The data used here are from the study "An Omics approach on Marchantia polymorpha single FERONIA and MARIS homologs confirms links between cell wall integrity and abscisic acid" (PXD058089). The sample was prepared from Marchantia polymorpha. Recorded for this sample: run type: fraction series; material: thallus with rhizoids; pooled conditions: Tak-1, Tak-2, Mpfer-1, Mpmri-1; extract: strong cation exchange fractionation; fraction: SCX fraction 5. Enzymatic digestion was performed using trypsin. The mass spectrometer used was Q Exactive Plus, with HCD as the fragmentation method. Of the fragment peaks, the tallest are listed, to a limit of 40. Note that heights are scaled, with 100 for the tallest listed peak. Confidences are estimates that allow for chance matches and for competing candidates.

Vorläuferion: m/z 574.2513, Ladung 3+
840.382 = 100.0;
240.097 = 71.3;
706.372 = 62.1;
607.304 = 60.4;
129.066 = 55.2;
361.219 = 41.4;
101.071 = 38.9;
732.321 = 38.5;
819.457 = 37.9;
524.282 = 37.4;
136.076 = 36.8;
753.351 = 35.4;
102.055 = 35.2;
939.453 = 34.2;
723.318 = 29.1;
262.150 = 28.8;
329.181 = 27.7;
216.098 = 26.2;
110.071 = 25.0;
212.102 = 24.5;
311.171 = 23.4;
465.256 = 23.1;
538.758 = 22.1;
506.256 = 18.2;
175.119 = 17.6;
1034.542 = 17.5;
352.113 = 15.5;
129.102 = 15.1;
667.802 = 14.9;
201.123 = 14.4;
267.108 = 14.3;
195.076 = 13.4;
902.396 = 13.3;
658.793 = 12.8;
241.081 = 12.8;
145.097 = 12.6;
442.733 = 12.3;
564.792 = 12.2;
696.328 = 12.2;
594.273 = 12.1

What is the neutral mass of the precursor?
1719.732 Da, i.e. (m/z − 1.00728) × 3.

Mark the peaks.
| m/z | ion |
|---|---|
| 840.382 | y8 |
| 240.097 | b2-H2O |
| 361.219 | y3 |
| 101.071 | Imm-Q |
| 732.321 | y13 2+ |
| 524.282 | y4 |
| 136.076 | Imm-Y |
| 753.351 | y7 |
| 102.055 | a1 |
| 939.453 | y9 |
| 723.318 | y13-H2O 2+ |
| 262.150 | y2 |
| 110.071 | Imm-H |
| 538.758 | y10 2+ |
| 175.119 | y1 |
| 667.802 | y12 2+ |
| 267.108 | int EH |
| 658.793 | y12-H2O 2+ |
| 241.081 | b2-NH3 |
| 696.328 | y6 |
| 594.273 | y11-H2O 2+ |

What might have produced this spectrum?
EQEEEHVSGGDYVSR (0.99)

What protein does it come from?
U3 small nucleolar RNA-associated protein 18 homolog (AXG93_167s1380, A0A176WNC4), residues 99 to 113.

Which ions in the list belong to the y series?
y1, y2, y3, y4, y6, y7, y8, y9, y10, y12 and y13.

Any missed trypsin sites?
There are none.